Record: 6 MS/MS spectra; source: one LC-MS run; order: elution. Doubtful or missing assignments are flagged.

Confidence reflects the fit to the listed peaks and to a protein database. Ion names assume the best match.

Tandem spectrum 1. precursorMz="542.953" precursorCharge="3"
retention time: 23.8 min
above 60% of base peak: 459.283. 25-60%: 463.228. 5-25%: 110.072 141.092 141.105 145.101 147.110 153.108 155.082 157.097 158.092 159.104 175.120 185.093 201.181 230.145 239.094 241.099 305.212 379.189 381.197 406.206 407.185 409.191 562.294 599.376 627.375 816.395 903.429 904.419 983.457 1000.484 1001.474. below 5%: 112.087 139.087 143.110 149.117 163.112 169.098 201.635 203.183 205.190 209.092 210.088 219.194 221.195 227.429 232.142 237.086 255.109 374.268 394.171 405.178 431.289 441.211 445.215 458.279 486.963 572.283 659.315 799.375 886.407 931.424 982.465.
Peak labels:
- y1+, 175.120
- y2+, 232.142
- y4+, 406.206
- y5+, 463.228
- y6+, 562.294
- y9+, 816.395
- y10+, 903.429
- y11+, 1000.484
- b2+, 459.283
- b4+, 627.375
- y1-NH3+, 158.092
- y5-H2O+, 445.215
- y7-NH3+, 659.315
- y9-NH3+, 799.375
- y10-NH3+, 886.407
- y11-H2O+, 982.465
- y11-NH3+, 983.457
- a1+, 374.268
- a2+, 431.289
- int(GP), 155.082
- int(VG), 157.097
- int(PA), 169.098
- int(PS), 185.093
- int(GT(-h2o)N), 255.109
- Imm-R-NH3, 112.087
- intact tag, 305.212
First choice: (itraq8)-PGPAPSGT(-h2o)NVGSSGR (probable, 85%)
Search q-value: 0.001; Precursor neutral mass: 1625.837 Da

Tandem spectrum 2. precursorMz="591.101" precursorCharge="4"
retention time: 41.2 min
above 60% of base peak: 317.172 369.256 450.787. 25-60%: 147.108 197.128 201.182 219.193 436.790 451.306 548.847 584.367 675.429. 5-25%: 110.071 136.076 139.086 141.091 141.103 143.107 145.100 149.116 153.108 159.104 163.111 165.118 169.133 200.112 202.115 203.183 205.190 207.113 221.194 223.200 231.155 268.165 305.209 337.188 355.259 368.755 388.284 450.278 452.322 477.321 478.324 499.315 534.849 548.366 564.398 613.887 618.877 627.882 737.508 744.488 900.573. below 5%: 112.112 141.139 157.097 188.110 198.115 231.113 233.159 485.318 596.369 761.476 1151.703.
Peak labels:
- y2+, 564.398
- y4+, 744.488
- b1+, 737.508
- b1++, 369.256
- b2+, 900.573
- b2++, 450.787
- b3++, 499.315
- b4++, 548.847
- b5++, 584.367
- b6++, 627.882
- b6-H2O++, 618.877
- int(PVA), 268.165
- Imm-Y, 136.076
- intact tag, 305.209
First choice: (itraq8)-K(itraq8)YPVASFTDPT(-h2o)LK(itraq8) (likely, 70%); alternatively (itraq8)-K(itraq8)YPVASFT(-h2o)DPTLK(itraq8) (unlikely, 5%); alternatively (itraq8)-K(itraq8)YPVAS(-h2o)FTDPTLK(itraq8) (unlikely, 5%)
Same sequence; the site is what is uncertain.
Precursor neutral mass: 2360.375 Da

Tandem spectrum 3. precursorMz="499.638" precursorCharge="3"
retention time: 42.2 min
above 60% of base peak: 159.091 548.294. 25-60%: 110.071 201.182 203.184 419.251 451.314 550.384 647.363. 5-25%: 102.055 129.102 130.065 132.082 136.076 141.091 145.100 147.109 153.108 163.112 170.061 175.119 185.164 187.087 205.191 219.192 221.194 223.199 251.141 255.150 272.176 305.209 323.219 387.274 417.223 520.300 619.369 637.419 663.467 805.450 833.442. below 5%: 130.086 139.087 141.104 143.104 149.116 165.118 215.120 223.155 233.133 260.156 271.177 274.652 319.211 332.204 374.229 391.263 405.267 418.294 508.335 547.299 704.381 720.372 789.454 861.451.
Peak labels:
- y1+, 451.314
- y2+, 550.384
- y3+, 663.467
- b1+, 419.251
- b2+, 548.294
- b3+, 647.363
- b4+, 833.442
- a1+, 391.263
- a2+, 520.300
- a3+, 619.369
- a4+, 805.450
- Imm-E, 102.055
- Imm-W, 159.091
- intact tag, 305.209
First choice: (itraq8)-NEVWLVK(itraq8) with an M+1 precursor (confident, 99%)
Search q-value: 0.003; Precursor neutral mass: 1495.892 Da (M+1 peak)

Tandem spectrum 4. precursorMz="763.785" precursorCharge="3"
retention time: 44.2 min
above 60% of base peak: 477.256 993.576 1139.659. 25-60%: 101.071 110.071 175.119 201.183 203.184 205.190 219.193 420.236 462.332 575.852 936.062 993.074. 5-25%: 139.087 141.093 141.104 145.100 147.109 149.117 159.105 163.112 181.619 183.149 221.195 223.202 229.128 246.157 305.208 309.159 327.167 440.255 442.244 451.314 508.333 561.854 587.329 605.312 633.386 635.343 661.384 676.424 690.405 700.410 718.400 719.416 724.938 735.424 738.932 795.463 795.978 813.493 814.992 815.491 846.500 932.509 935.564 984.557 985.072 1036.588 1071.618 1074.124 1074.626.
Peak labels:
- y1+, 175.119
- y2+, 246.157
- y5+, 587.329
- y6+, 700.410
- y7+, 813.493
- y10+, 1139.659
- b1+, 477.256
- b2+, 605.312
- b3+, 718.400
- b4++, 575.852
- b7++, 738.932
- b8++, 795.463
- y2-NH3+, 229.128
- y4-NH3+, 442.244
- a3+, 690.405
- int(PTQ), 327.167
- Imm-Q, 101.071
First choice: (itraq8)-D(cam)QLK(itraq8)PTQLLQNVAR (likely, 70%)
Precursor neutral mass: 2288.333 Da

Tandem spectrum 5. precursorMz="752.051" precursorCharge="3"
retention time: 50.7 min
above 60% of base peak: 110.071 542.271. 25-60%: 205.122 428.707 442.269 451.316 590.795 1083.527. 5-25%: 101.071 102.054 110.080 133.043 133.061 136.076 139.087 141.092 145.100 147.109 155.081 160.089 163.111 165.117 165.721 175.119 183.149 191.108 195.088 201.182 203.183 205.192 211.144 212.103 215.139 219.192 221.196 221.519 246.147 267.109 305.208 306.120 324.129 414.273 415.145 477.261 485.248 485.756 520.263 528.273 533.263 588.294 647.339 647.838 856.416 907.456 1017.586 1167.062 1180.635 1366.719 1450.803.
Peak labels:
- y1+, 133.061
- y2+, 246.147
- b1+, 442.269
- b5+, 856.416
- b5++, 428.707
- b6++, 485.248
- b7+, 1083.527
- b7++, 542.271
- b8++, 590.795
- b9++, 647.339
- b7-H2O++, 533.263
- a1+, 414.273
- int(PL-CO), 183.149
- int(PL), 211.144
- int(NP), 212.103
- int(TL), 215.139
- int(PDSD), 415.145
- Imm-H, 110.071
- Imm-C(cam), 133.043
- b9++ isotope, 647.838
First choice: (itraq8)-HPDSDLNPLLAVGNC(cam)TLN (probable, 90%)
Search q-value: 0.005; Precursor neutral mass: 2253.131 Da

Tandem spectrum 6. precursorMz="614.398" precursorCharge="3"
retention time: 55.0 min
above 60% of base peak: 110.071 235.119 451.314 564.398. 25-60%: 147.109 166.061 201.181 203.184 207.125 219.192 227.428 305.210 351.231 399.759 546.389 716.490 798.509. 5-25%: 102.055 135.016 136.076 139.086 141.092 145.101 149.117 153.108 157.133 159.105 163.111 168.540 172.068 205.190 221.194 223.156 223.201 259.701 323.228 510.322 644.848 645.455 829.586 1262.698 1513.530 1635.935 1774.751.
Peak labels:
- y1+, 451.314
- y2+, 564.398
- y3++, 351.231
- y4+, 798.509
- y4++, 399.759
- b2+, 546.389
- b3+, 645.455
- b3++, 323.228
- b4+, 716.490
- b5+, 829.586
- int(PH), 235.119
- Imm-H, 110.071
- intact tag, 305.210
First choice: K(itraq8)LVAIVDPHIK(itraq8) (confident, 98%)
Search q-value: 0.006; Precursor neutral mass: 1840.172 Da

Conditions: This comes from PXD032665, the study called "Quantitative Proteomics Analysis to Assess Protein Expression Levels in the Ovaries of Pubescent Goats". The sample under study is from Capra hircus. Sample conditions: strain: Anhui white goat; material: ovary; itraq mix: prepubertal and pubertal ovaries. Digest: trypsin. Source instrument: Q Exactive HF.